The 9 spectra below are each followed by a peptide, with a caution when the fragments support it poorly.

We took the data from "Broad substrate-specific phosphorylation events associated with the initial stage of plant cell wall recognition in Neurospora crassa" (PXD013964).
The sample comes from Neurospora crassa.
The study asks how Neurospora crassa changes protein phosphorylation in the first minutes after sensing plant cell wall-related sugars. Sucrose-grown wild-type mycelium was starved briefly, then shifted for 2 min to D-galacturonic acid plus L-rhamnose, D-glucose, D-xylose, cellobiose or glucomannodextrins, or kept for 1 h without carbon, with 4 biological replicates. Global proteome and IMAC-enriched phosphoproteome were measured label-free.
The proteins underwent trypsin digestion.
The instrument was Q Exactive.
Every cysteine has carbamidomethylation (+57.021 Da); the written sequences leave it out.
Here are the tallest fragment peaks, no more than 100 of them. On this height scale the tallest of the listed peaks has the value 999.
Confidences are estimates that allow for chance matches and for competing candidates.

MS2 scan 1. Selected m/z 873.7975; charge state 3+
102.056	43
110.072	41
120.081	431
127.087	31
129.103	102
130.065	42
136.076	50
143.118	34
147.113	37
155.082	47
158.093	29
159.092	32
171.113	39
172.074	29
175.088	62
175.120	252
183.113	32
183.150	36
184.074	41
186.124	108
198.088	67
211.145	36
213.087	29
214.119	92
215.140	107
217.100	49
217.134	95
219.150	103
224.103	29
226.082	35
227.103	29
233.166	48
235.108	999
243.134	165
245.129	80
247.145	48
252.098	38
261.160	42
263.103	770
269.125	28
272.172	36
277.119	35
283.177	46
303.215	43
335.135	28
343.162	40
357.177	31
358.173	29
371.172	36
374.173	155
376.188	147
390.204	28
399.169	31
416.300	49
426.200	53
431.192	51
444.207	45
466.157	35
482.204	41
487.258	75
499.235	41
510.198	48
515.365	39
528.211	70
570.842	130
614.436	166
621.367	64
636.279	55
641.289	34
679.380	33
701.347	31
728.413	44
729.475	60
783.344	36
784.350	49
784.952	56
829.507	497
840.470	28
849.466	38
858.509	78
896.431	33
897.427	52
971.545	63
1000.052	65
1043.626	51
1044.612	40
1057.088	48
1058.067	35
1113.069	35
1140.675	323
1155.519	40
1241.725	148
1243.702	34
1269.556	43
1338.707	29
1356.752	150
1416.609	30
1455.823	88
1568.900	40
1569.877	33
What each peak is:
175.120: y1
303.215: y2
416.300: y3
515.365: y4
614.436: y5
858.509: y7
1043.626: y9
1140.675: y10
570.842: y10^2
1241.725: y11
621.367: y11^2
1356.752: y12
1455.823: y13
728.413: y13^2
1568.900: y14
784.952: y14^2
971.545: y17^2
1000.052: y18^2
263.103: b2
376.188: b3
158.093: y1-17
840.470: y15-18^2
1113.069: y20-17^2
358.173: b3-18
235.108: a2
127.087: int GP-28
155.082: int GP
172.074: int NG
186.124: int GK
215.140: int LE-28
217.134: int PF-28
233.166: int FL-28
243.134: int LE
245.129: int PF
261.160: int FL
269.125: int NGP
277.119: int FE
283.177: int PGK
357.177: int LEN
374.173: int PFE
390.204: int FLE
431.192: int GPFE
487.258: int PFEL
102.056: immonium E
120.081: immonium F
Candidates, best first:
- DFLENGPFELVDTPGKEDVVLKR as its M+2 isotope (confidence 95%)
- DFLEN(deam)GPFELVDTPGKEDVVLKR as its M+1 isotope (confidence 5%)
Monoisotopic mass: 2616.3435 Da | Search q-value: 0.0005 | Source protein: Regulatory protein suaprga1 (NCU06086, Q7S486) | Position in protein: 89-111 | Stretches of unproven order: D1-F2, E4-N5, P7-E9, G15-K16, E17-D18

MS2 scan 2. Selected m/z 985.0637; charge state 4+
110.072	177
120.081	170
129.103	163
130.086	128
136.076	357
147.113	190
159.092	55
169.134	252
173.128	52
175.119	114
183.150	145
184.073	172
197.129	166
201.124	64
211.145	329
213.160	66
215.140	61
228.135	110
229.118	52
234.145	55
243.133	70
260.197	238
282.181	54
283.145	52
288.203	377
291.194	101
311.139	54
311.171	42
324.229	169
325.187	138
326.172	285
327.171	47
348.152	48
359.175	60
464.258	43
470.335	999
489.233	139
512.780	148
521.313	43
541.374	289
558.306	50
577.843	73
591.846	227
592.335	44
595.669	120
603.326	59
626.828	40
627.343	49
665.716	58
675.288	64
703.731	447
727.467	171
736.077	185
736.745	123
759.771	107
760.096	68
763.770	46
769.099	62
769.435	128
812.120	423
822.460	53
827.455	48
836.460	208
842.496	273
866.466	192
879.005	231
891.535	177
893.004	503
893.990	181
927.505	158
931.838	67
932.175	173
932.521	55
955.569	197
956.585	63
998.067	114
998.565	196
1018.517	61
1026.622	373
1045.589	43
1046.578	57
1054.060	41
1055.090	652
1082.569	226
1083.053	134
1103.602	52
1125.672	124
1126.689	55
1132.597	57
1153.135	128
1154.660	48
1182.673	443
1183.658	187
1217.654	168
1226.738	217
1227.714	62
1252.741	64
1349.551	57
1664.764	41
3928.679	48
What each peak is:
147.113: y1
260.197: y2
470.335: y4
541.374: y5
727.467: y7
842.496: y8
955.569: y9
1026.622: y10
1125.672: y11
1226.738: y12
228.135: b2
325.187: b3
891.535: b8
1182.673: b11
591.846: b11^2
836.460: b16^2
893.004: b17^2
595.669: b17^3
998.067: b19^2
665.716: b19^3
1055.090: b20^2
703.731: b20^3
1103.602: b21^2
736.077: b21^3
1153.135: b22^2
769.099: b22^3
1217.654: b23^2
812.120: b23^3
866.466: b24^3
129.103: y1-18
130.086: y1-17
827.455: b16-18^2
932.521: b18-18^2
1046.578: b20-17^2
169.134: int PV-28
173.128: int TV-28
183.150: int PL-28
197.129: int PV
201.124: int TV
211.145: int PL
215.140: int LT
229.118: int VE
282.181: int APL
311.171: int NPV
324.229: int PLI
326.172: int PVE
489.233: int PVEY
603.326: int PPASHL
110.072: immonium H
136.076: immonium Y
769.435: b22^3 13C
998.565: b19^2 13C
Candidates, best first:
- LNPSRPLIPGHPPASHLPLNPVEYLTVAIDSVAPLIK as its M+1 isotope (confidence 99%)
Monoisotopic mass: 3935.2037 Da | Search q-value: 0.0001 | Source protein: Small ribosomal subunit protein uS7m (rsm7, Q7S6M9) | Position in protein: 175-211 | Stretches of unproven order: L1-N2, S4-I8, P9-H11, P12-H16, P18-L19, S31-V32, P34-L35

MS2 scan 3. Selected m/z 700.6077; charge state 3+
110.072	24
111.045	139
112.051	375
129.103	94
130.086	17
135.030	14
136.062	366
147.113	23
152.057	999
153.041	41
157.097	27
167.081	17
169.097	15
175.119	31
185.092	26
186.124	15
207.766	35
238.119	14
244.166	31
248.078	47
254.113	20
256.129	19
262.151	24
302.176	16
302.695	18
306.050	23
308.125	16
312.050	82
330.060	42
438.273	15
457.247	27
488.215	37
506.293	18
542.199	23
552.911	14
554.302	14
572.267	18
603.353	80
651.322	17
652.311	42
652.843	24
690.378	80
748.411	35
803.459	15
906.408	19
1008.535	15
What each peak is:
147.113: y1
506.293: y5
603.353: y6
302.176: y6^2
690.378: y7
803.459: y8
129.103: y1-18
130.086: y1-17
110.072: immonium H
Candidates, best first:
- LGSS(ph)HS(ph)NADS(ph)TLSPSSGKK (confidence 15%)
- LGS(ph)S(ph)HSNADS(ph)TLSPSSGKK (confidence 15%)
- LGS(ph)SHS(ph)NADS(ph)TLSPSSGKK (confidence 10%)
- LGS(ph)S(ph)HS(ph)NADSTLSPSSGKK (confidence 10%)

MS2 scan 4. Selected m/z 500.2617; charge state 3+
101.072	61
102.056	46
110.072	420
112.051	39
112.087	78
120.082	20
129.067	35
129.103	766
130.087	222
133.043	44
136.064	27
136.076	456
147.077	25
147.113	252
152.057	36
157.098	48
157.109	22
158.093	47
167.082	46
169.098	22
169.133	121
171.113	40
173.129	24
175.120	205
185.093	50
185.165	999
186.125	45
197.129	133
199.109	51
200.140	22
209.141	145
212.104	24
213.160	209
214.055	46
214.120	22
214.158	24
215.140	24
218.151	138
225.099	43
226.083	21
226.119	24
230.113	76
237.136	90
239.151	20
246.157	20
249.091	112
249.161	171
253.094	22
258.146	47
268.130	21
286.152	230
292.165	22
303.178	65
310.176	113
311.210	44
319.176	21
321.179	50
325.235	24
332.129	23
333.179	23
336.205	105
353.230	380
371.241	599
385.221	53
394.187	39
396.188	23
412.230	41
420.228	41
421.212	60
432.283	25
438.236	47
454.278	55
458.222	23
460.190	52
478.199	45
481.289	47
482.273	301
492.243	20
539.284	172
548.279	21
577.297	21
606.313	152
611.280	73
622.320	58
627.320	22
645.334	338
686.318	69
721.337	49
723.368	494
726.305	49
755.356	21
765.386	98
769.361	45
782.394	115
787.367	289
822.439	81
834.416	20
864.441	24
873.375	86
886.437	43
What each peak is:
175.120: y1
246.157: y2
548.279: y5
645.334: y6
782.394: y7
213.160: b2
157.109: y1-18
158.093: y1-17
627.320: y6-18
864.441: y8-17
185.165: a2
102.056: immonium E
110.072: immonium H
112.087: immonium R-17
Candidates, best first:
- VLESTSVHPSTNAR as its M+1 isotope (confidence 65%)

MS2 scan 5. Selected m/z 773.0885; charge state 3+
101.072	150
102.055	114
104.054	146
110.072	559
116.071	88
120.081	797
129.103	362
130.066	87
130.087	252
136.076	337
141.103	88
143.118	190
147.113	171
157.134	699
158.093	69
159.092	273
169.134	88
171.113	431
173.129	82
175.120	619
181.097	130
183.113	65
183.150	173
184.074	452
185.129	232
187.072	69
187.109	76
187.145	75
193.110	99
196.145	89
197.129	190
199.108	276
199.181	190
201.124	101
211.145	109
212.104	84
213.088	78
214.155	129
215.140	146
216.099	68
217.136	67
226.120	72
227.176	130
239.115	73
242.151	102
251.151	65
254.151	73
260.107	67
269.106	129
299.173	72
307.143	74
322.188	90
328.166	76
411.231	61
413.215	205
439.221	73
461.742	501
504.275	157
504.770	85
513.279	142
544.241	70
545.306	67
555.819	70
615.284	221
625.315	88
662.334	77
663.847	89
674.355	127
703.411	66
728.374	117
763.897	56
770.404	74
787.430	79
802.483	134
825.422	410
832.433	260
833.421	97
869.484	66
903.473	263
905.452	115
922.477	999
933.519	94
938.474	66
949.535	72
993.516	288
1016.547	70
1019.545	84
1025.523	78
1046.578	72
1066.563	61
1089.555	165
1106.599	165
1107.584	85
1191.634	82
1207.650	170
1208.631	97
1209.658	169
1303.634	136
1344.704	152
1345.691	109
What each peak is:
175.120: y1
615.284: y5
728.374: y6
825.422: y7
413.215: y7^2
922.477: y8
461.742: y8^2
993.516: y9
1106.599: y10
1207.650: y11
1344.704: y12
185.129: b2
1209.658: b11
158.093: y1-17
905.452: y8-17
663.847: y12-18^2
157.134: a2
171.113: int PT-28
173.129: int IS-28
181.097: int PT-18
183.113: int IS-18
183.150: int IP-28
187.145: int TL-28
197.129: int TL-18
199.108: int PT
199.181: int IL-28
201.124: int IS
211.145: int IP
215.140: int TL
216.099: int TN
227.176: int IL
239.115: int HT
251.151: int LH
674.355: int PTFTNI
102.055: immonium E
110.072: immonium H
120.081: immonium F
Candidates, best first:
- AIPTFTNILHTLAPPISSHER as its M+2 isotope (confidence 75%)
- AIPTFTN(deam)ILHTLAPPISSHER as its M+1 isotope (confidence 20%)
Source protein: Maintenance of telomere capping protein 1 (NCU02899, Q7SHK5) | Position in protein: 205-225

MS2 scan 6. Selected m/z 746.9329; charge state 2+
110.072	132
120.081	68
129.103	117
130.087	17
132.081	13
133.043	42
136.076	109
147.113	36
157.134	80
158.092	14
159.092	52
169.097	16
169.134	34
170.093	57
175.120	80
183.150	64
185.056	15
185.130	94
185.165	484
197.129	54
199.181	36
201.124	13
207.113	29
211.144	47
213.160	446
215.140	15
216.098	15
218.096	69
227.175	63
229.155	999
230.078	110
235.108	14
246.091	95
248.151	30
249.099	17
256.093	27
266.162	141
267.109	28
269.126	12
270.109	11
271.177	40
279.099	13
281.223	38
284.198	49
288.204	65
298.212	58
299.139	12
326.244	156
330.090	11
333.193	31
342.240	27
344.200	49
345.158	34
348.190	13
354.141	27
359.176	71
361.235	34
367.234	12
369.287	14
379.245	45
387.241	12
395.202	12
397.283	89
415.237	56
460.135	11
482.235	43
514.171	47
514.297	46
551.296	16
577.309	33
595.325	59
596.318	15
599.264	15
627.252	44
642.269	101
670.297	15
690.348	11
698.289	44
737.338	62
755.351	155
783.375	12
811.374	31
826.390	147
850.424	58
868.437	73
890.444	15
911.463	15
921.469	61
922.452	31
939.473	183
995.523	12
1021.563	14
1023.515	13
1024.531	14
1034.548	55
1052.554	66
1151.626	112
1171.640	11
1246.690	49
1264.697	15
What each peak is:
229.155: y2
342.240: y3
213.160: b2
326.244: b3
397.283: b4
1151.626: b10
1264.697: b11
211.144: y2-18
1246.690: b11-18
185.165: a2
369.287: a4
284.198: int VIA
298.212: int IAL
345.158: int ALC
354.141: int SEH
379.245: int HKI
395.202: int EHK
482.235: int SEHK
514.171: int CSEH
110.072: immonium H
133.043: immonium C(cam)
Candidates, best first:
- LVIALCSEHKIPL (confidence 98%)
Monoisotopic mass: 1491.8483 Da | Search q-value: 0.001 | Source protein: 40S ribosomal protein S12 (NCU06432, Q7RV74) | Position in protein: 79-91 | Stretches of unproven order: L1-V2, L5-K10, P12-L13

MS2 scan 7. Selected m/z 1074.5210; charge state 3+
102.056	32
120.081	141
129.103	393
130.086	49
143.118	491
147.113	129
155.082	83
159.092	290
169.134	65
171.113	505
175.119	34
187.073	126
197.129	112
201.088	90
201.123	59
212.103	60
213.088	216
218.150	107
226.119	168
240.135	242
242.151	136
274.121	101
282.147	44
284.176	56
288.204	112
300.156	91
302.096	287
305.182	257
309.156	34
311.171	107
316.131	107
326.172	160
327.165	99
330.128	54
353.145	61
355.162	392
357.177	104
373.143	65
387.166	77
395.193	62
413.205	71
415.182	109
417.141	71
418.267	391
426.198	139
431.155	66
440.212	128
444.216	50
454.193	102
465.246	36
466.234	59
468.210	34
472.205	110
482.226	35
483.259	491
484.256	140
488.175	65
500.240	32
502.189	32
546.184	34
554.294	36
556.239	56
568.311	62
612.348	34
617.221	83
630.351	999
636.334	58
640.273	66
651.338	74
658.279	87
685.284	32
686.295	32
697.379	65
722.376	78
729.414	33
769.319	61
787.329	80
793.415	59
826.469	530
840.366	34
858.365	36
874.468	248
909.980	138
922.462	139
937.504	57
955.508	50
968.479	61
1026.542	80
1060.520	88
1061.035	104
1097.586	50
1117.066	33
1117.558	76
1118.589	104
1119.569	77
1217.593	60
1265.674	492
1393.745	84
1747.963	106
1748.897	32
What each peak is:
147.113: y1
218.150: y2
305.182: y3
418.267: y4
630.351: y6
729.414: y7
826.469: y8
955.508: y9
1026.542: y10
1097.586: y11
1265.674: y13
697.379: y14^2
874.468: y18^2
909.980: y19^2
1060.520: y22^2
1117.066: y23^2
171.113: b2
242.151: b3
357.177: b4
472.205: b5
658.279: b6
787.329: b7
858.365: b8
129.103: y1-18
130.086: y1-17
201.123: y2-17
937.504: y9-18
454.193: b5-18
640.273: b6-18
769.319: b7-18
143.118: a2
155.082: int PG
169.134: int PV-28
187.073: int AD
197.129: int PV
201.088: int EA
213.088: int PD
226.119: int APG
240.135: int PAA
300.156: int LAD
302.096: int ADD
311.171: int PAAA
316.131: int WE
326.172: int EPV
330.128: int EAE
355.162: int PGAE
387.166: int WEA
413.205: int PDLS
415.182: int LADD
417.141: int DDW
431.155: int DWE
440.212: int PAAAE
483.259: int PGAEK
488.175: int ADDW
546.184: int DDWE
102.056: immonium E
159.092: immonium W
1117.558: y23^2 13C
Candidates, best first:
- GLADDWEAELGEDAPGAEKPAAAEPVPDLSAK as its M+2 isotope (confidence 99%)
Monoisotopic mass: 3218.5255 Da | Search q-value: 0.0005 | Source protein: Eukaryotic translation initiation factor 5B (NCU05270, Q7S829) | Position in protein: 67-98 | Stretches of unproven order: G1-L2, G11-D13, P15-E18, P20-A21, P27-D28

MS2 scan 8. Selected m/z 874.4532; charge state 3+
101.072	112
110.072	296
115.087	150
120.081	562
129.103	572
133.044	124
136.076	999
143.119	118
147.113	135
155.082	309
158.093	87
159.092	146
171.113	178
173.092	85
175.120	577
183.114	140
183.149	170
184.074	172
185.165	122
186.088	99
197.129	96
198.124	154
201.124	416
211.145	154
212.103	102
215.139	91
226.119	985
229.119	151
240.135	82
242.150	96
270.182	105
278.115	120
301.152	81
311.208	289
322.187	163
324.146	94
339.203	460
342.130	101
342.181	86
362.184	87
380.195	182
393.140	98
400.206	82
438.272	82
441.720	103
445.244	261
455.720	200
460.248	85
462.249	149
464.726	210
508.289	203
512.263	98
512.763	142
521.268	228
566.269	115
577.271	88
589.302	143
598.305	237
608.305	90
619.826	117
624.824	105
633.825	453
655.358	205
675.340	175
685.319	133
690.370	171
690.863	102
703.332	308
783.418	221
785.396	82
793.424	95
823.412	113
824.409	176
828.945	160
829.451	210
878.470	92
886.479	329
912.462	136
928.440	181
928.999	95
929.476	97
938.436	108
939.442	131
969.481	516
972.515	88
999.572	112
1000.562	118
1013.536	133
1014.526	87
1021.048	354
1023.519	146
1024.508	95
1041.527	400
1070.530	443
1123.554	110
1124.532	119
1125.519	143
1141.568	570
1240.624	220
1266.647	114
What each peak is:
175.120: y1
322.187: y2
508.289: y4
655.358: y5
783.418: y6
912.462: y7
969.481: y8
1070.530: y9
1141.568: y10
1240.624: y11
380.195: b3
566.269: b4
703.332: b5
928.440: b7
464.726: b7^2
1041.527: b8
521.268: b8^2
598.305: b10^2
1266.647: b11
633.825: b11^2
690.370: b12^2
158.093: y1-17
1123.554: y10-18
1124.532: y10-17
362.184: b3-18
685.319: b5-18
455.720: b7-18^2
1023.519: b8-18
1024.508: b8-17
512.263: b8-18^2
589.302: b10-18^2
624.824: b11-18^2
215.139: a2
675.340: a5
1013.536: a8
143.119: int VA-28
155.082: int PG
171.113: int VA
173.092: int AT
183.149: int IP-28
198.124: int PQ-28
211.145: int IP
226.119: int PQ
242.150: int QI
324.146: int HW
339.203: int PQI
438.272: int PGALV
101.072: immonium Q
110.072: immonium H
120.081: immonium F
159.092: immonium W
512.763: b8-18^2 13C
Candidates, best first:
- ELHWHPQIPGALVATGEQFSVFR as its M+2 isotope (confidence 99%)
Monoisotopic mass: 2618.3394 Da | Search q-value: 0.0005 | Source protein: Glutamate-rich WD repeat-containing protein 1 (NCU09521, Q7S1P4) | Position in protein: 464-486 | Stretches of unproven order: E1-H3, P6-Q7, P9-G10, S20-V21

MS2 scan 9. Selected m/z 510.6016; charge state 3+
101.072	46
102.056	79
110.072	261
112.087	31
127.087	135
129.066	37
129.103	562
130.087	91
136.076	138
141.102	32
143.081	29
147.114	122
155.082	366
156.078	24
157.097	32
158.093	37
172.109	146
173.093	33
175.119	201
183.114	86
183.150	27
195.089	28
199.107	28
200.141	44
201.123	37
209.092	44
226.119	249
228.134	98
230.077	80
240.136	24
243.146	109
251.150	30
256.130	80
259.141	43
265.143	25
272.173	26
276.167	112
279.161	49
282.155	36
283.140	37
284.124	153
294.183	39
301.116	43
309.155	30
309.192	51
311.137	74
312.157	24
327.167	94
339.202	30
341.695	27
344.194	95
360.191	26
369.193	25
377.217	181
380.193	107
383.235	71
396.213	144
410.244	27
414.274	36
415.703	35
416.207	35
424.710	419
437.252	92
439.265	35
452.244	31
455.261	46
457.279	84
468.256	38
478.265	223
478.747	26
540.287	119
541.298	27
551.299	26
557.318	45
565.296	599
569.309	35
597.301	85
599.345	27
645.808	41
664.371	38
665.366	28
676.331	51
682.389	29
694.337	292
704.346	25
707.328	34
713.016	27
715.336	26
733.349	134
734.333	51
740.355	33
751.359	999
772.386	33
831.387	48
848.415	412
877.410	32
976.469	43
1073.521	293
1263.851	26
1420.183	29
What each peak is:
276.167: y2
377.217: y3
478.265: y4
565.296: y5
694.337: y6
751.359: y7
848.415: y8
424.710: y8^2
976.469: y10
1073.521: y11
228.134: b2
457.279: b4
682.389: b7
341.695: b7^2
172.109: y1-17
259.141: y2-17
360.191: y3-17
676.331: y6-18
733.349: y7-18
734.333: y7-17
831.387: y8-17
415.703: y8-18^2
339.202: b3-17
439.265: b4-18
664.371: b7-18
665.366: b7-17
200.141: a2
101.072: int GA-28
127.087: int PG-28
129.066: int GA
155.082: int PG
199.107: int TP
226.119: int PGA
243.146: int NK
256.130: int TPG
283.140: int GAPG
284.124: int PGE
327.167: int TPGA
344.194: int NKT
380.193: int PGAPG
102.056: immonium E
416.207: y8-18^2 13C
Candidates, best first:
- INKTPGAPGESTTSR(me) (confidence 40%)